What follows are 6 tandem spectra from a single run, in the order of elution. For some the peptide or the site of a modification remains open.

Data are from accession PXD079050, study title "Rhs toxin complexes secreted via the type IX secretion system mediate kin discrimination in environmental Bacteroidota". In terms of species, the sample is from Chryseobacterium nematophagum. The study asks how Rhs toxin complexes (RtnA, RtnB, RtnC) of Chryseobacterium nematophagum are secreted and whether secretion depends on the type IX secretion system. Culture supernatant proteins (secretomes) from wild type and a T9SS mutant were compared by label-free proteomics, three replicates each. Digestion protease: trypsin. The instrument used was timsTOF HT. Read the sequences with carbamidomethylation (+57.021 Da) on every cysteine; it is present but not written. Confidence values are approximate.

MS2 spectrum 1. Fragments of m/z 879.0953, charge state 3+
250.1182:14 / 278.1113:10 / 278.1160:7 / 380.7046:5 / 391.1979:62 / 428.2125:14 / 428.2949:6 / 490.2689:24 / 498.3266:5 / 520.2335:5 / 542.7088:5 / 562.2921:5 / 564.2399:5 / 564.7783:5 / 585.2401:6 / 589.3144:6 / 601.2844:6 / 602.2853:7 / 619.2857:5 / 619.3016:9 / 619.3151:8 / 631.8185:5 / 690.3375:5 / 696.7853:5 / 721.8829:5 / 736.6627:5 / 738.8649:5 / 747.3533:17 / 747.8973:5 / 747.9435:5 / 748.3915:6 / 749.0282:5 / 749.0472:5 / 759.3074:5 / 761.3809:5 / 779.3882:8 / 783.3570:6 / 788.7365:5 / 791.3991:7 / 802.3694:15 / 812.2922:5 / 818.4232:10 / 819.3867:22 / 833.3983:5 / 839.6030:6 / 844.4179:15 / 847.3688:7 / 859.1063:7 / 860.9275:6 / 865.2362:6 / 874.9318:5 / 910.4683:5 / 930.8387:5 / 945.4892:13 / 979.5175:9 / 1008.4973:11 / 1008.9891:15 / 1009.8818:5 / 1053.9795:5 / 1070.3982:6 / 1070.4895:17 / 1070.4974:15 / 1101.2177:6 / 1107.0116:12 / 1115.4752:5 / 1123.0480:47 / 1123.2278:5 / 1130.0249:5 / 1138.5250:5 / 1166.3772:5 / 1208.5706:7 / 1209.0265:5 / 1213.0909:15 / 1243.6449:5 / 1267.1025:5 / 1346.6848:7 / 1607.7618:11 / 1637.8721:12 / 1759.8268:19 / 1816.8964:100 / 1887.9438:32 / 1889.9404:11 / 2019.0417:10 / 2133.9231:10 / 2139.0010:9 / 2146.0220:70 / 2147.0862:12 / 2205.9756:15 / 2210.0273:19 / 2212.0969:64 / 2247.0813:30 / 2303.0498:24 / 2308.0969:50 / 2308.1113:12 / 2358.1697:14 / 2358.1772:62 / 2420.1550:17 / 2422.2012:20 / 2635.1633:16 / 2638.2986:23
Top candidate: NYIVQ(+0.98)EAPIMEPELQ(+0.98)AKFPEMR
Match probability: 0.85
Next best: none close
Formula: C118H183N27O37S2
Explained intensity: 34%
Observed mass: 2634.264 Da
Annotation:
- 250.1182: a(2)+
- 278.1113: b(2)+
- 391.1979: b(3)+
- 490.2689: b(4)+
- 602.2853: b(5)-NH3+
- 619.3151: b(5)+
- 791.3991: a(7)+
- 802.3694: b(7)-NH3+
- 819.3867: b(7)+
- 1008.9891: y(17)++
- 1123.0480: y(19)++
- 1346.6848: y(11)+
- 1816.8964: y(15)+
- 1887.9438: y(16)+
- 2146.0220: y(18)+
- 2358.1697: y(20)+

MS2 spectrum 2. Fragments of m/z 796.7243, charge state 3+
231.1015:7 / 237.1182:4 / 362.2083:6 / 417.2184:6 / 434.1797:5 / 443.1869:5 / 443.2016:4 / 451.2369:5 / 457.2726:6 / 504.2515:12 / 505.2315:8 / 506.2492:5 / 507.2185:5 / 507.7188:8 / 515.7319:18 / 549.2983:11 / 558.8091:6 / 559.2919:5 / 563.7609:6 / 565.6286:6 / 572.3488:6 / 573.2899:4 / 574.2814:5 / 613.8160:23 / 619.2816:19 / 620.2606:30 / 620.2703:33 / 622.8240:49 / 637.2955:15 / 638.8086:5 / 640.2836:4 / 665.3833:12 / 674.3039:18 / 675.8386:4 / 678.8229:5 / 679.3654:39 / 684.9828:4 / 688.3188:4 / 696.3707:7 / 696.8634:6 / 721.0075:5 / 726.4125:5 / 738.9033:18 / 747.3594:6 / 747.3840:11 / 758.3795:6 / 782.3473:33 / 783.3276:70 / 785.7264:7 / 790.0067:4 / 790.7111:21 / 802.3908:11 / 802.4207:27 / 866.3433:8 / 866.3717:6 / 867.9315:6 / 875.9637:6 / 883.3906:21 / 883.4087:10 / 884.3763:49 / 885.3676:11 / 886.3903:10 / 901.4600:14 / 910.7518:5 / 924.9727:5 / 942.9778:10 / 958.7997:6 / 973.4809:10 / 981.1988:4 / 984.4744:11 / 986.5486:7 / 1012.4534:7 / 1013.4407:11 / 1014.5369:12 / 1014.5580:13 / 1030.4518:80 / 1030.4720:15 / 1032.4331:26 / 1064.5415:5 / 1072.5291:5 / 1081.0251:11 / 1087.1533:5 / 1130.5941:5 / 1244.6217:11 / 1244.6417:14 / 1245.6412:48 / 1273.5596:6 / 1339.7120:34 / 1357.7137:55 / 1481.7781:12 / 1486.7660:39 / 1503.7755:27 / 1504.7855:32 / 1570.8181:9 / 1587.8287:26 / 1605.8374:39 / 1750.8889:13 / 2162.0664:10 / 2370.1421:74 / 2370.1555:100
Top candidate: LNTDTEKVITEIFTYDSQNR selected as M+1
Match probability: 0.90
Next best: none close
Formula: C103H163N27O38
Explained intensity: 47%
Observed mass: 2387.151 Da (M+1 peak)
Annotation:
- 362.2083: internal IFT
- 417.2184: y(3)+
- 451.2369: b(8)++
- 504.2515: y(4)+
- 507.2185: y(8)-NH3++
- 507.7188: y(8)-NH3++ isotope
- 515.7319: y(8)++
- 549.2983: b(10)-H2O++
- 563.7609: y(9)-NH3++
- 613.8160: b(11)-H2O++
- 619.2816: y(5)+
- 622.8240: b(11)++
- 674.3039: b(6)+
- 679.3654: b(12)++
- 782.3473: y(6)+
- 790.7111: p-NH3+++
- 802.3908: b(7)+
- 866.3717: y(7)-NH3+
- 875.9637: b(15)-H2O++
- 883.3906: y(7)+
- 901.4600: b(8)+
- 986.5486: a(9)+
- 1012.4534: y(8)-H2O+
- 1013.4407: y(8)-NH3+
- 1014.5369: b(9)+
- 1030.4518: y(8)+
- 1244.6417: b(11)+
- 1245.6412: b(11)+ isotope
- 1339.7120: b(12)-H2O+
- 1357.7137: b(12)+
- 1486.7660: b(13)-H2O+
- 1504.7855: b(13)+
- 1587.8287: b(14)-H2O+
- 1605.8374: b(14)+
- 1750.8889: b(15)-H2O+

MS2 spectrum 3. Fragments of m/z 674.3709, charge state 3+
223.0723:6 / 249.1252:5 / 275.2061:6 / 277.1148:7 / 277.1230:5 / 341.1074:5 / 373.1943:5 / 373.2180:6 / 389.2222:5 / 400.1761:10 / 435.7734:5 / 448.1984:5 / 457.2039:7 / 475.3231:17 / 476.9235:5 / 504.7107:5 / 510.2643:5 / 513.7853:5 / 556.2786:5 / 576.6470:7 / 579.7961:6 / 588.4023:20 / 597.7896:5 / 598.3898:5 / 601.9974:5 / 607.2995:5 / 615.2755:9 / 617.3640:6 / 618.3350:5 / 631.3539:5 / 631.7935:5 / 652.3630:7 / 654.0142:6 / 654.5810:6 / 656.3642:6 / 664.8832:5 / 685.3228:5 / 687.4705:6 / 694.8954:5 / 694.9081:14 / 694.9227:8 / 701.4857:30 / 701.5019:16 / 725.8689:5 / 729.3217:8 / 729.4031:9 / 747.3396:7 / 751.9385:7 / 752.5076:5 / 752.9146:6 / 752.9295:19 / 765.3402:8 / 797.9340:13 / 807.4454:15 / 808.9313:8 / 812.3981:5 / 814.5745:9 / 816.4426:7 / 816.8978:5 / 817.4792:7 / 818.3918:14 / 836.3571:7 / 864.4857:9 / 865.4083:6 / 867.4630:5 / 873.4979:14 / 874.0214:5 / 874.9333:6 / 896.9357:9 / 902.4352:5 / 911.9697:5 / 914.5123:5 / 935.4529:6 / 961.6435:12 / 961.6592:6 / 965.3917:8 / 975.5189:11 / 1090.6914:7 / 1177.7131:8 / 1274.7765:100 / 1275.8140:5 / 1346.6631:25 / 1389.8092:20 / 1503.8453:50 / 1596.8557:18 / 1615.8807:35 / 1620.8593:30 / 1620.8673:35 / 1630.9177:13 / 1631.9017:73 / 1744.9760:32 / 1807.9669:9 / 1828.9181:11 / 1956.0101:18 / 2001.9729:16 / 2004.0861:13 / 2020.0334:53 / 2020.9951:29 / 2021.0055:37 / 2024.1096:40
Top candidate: EFLQ(+0.98)NNPSEFILLSIKK
Match probability: 0.75
Next best: EFLQN(+0.98)NPSEFILLSIKK - 0.20
These differ only in where the modification sits.
Observed mass: 2020.091 Da
Annotation, taking the likeliest candidate:
- 249.1252: a(2)+
- 275.2061: y(2)+
- 277.1148: b(2)+
- 475.3231: y(4)+
- 588.4023: y(5)+
- 615.2755: b(5)-H2O+
- 631.3539: y(16)+++
- 694.9081: y(12)++
- 701.4857: y(6)+
- 729.3217: b(6)-H2O+
- 747.3396: b(6)+
- 751.9385: y(13)++
- 807.4454: y(14)-H2O++
- 814.5745: y(7)+
- 816.4426: y(14)++
- 864.4857: y(15)-NH3++
- 961.6435: y(8)+
- 1090.6914: y(9)+
- 1177.7131: y(10)+
- 1274.7765: y(11)+
- 1631.9017: y(14)+
- 1744.9760: y(15)+

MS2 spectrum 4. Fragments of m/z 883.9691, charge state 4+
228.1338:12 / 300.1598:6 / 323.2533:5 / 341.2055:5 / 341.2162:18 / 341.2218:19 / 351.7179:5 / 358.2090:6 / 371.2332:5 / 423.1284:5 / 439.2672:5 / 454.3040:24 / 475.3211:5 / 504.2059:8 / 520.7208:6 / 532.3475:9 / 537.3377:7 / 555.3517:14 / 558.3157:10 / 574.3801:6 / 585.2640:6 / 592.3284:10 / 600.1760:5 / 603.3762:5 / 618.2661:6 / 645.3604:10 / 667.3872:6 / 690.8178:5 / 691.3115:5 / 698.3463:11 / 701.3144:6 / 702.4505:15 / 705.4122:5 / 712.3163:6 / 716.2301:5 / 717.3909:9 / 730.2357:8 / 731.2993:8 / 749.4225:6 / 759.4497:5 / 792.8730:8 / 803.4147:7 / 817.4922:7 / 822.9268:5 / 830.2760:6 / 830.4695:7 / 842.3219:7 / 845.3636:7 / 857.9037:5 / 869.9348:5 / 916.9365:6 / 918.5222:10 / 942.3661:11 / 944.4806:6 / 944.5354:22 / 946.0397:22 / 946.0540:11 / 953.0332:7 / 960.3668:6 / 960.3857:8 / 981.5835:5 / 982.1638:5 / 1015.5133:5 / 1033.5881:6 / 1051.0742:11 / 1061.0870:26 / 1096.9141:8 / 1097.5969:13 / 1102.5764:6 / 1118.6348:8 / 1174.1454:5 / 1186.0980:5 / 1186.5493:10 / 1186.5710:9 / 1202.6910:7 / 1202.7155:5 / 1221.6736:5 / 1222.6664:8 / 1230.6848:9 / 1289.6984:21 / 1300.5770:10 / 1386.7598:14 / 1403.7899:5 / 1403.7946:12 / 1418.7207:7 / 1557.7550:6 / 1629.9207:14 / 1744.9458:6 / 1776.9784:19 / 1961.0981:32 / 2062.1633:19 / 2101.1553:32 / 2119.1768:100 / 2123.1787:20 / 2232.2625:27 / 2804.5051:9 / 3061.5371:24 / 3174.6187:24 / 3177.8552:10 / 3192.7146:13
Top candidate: NIILTECNNNNIGTAIFNLLSANVTDVAGVTKK selected as M+1
Match probability: 0.80
Next best: NIILTECNNNN(+0.98)IGTAIFNLLSANVTDVAGVTKK - 0.10
The extra dalton could be deamidation or an isotope peak.
Observed mass: 3531.847 Da (M+1 peak)
Annotation, taking the likeliest candidate:
- 228.1338: b(2)+
- 341.2162: b(3)+
- 454.3040: b(4)+
- 475.3211: y(4)+
- 532.3475: y(5)+
- 537.3377: b(5)-H2O+
- 555.3517: b(5)+
- 603.3762: y(6)+
- 645.3604: y(13)++
- 702.4505: y(7)+
- 749.4225: y(15)-H2O++
- 817.4922: y(8)+
- 918.5222: y(9)+
- 1051.0742: y(21)-H2O++
- 1186.5493: b(10)+
- 1202.6910: y(12)+
- 1221.6736: y(24)-H2O++
- 1230.6848: y(24)++
- 1289.6984: y(13)+
- 1300.5770: b(11)+
- 1629.9207: y(16)+
- 1776.9784: y(17)+
- 1961.0981: y(19)+
- 2062.1633: y(20)+
- 2101.1553: y(21)-H2O+
- 2119.1768: y(21)+
- 2232.2625: y(22)+
- 3061.5371: y(29)-NH3+
- 3174.6187: y(30)-NH3+

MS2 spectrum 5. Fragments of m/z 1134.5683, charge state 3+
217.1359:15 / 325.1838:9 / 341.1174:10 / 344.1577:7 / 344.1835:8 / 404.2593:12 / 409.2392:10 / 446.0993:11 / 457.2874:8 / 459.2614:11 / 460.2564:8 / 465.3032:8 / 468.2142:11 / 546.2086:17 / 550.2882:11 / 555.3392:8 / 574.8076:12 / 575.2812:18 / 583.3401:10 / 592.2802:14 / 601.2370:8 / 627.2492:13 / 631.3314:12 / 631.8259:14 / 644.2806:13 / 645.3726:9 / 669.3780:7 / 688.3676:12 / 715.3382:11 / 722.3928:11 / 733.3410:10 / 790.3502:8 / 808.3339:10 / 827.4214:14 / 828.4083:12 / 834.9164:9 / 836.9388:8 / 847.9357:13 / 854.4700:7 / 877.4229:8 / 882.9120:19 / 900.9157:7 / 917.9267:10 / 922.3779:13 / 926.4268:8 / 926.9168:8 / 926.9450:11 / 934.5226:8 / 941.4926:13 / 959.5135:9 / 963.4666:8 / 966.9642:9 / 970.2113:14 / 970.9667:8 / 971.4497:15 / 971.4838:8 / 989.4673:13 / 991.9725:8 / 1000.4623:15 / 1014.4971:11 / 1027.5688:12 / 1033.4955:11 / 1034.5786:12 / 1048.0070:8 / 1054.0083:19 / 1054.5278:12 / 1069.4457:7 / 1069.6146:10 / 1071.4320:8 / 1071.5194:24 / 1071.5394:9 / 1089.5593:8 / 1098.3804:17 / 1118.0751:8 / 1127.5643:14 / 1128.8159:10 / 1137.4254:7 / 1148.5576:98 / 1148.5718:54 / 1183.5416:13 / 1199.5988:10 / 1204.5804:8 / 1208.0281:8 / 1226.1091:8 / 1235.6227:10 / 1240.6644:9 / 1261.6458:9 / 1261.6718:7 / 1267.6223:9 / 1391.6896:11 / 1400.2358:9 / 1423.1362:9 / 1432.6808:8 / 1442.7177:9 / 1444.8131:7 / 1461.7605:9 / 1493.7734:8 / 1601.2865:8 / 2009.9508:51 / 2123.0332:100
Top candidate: N(+0.98)SVDEVYNFIISDLTSAASILPQTYGAADLGR
Match probability: 0.80
Next best: none close
Observed mass: 3400.683 Da
Annotation:
- 460.2564: y(4)+
- 546.2086: b(5)+
- 631.3314: y(12)++
- 722.3928: y(14)-H2O++
- 808.3339: b(7)+
- 836.9388: y(17)-H2O++
- 922.3779: b(8)+
- 1033.4955: y(10)-H2O+
- 1069.4457: b(9)+
- 1148.5718: y(11)+
- 1240.6644: y(24)++
- 1261.6458: y(12)+
- 1461.7605: y(14)+
- 2009.9508: b(19)-H2O+
- 2123.0332: b(20)-H2O+

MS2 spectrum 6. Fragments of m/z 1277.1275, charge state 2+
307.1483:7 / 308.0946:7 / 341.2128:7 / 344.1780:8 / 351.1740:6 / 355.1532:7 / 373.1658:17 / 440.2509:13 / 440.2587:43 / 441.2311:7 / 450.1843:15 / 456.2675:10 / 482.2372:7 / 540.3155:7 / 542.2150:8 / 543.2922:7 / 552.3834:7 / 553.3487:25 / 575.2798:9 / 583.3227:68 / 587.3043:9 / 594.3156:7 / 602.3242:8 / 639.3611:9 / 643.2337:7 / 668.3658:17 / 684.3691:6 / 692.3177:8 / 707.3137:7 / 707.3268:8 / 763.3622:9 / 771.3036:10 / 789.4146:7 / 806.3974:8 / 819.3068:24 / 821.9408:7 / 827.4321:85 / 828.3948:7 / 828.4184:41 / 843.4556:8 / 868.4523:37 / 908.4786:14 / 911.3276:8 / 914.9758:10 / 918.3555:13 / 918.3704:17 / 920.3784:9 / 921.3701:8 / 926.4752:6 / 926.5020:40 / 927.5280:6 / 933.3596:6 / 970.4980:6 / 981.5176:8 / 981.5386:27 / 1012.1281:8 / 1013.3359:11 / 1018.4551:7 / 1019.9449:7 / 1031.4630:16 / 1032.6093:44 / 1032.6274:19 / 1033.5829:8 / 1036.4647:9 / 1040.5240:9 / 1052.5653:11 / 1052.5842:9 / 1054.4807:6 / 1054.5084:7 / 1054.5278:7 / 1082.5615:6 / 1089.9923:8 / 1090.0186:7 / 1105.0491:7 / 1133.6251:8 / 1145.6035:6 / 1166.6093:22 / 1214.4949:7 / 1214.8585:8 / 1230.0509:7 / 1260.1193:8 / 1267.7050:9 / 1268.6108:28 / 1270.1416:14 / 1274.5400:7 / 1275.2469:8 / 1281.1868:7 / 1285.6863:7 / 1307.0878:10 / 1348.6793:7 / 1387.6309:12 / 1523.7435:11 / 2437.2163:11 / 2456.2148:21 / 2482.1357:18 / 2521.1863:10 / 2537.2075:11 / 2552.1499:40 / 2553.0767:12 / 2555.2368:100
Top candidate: DFMFN(+0.98)YVINELNAIEADLPAPR
Match probability: 0.90
Next best: none close
Formula: C116H173N27O36S
Explained intensity: 20%
Observed mass: 2552.240 Da
Annotation:
- 440.2587: y(4)+
- 553.3487: y(5)+
- 668.3658: y(6)+
- 819.3068: b(6)+
- 868.4523: y(8)+
- 918.3704: b(7)+
- 981.5386: y(9)+
- 1031.4630: b(8)+
- 1052.5653: y(10)+
- 1166.6093: y(11)+
- 1268.6108: p-NH3++
- 1274.5400: b(10)+
- 1387.6309: b(11)+